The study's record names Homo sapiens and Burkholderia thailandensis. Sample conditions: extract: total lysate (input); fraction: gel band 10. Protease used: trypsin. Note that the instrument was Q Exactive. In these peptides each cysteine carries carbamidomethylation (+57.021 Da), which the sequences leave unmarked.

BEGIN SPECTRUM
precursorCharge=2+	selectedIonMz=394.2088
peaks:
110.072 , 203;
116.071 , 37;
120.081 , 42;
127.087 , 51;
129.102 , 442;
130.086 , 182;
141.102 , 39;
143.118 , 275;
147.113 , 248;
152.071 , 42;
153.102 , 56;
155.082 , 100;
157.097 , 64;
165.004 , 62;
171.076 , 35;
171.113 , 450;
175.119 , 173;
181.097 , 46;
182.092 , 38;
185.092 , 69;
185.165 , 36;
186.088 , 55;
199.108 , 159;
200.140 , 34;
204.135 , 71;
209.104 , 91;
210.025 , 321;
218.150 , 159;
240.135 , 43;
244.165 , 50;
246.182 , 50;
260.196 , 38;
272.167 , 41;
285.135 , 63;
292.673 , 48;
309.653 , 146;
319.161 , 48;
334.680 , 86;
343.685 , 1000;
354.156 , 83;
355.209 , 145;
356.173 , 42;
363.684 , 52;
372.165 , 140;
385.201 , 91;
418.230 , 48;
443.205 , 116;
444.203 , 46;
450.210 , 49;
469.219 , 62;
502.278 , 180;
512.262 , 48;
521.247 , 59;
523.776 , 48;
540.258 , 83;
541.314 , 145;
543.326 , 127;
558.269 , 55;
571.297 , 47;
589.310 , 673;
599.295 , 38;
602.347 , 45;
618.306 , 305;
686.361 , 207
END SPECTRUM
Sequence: TPSFHAK
Chance of being right: 99%
Formula: C36H54N10O10
Theoretical neutral mass: 786.4024 Da
Mass error: +0.8 ppm
Backbone bonds with an ion: 6 of 6
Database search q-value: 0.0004
Protein: Transmembrane protein (C7S16_6405, A0AAW9CY04)
Position in protein: 68-74
Taxon: Burkholderia thailandensis
Residues the ladder does not order: none
Assigned peaks: 343.685 (y6++); 589.310 (y5+); 171.113 (a2+); 129.102 (y1-H2O+); 147.113 (y1+); 686.361 (y6+); 110.072 (imm(H)); 130.086 (y1-NH3+); 502.278 (y4+); 199.108 (b2+); 218.150 (y2+); 355.209 (y3+); 372.165 (int. SFH); 443.205 (int. SFHA); 209.104 (int. HA); 385.201 (p-H2O++); 334.680 (y6-H2O++); 540.258 (int. PSFHA); 354.156 (int. SFH-H2O); 185.092 (int. PS); 157.097 (int. PS-CO); 285.135 (int. FH); 469.219 (int. PSFH); 571.297 (y5-H2O+); 181.097 (b2-H2O+); 120.081 (imm(F)); 356.173 (int. FHA); 200.140 (y2-H2O+)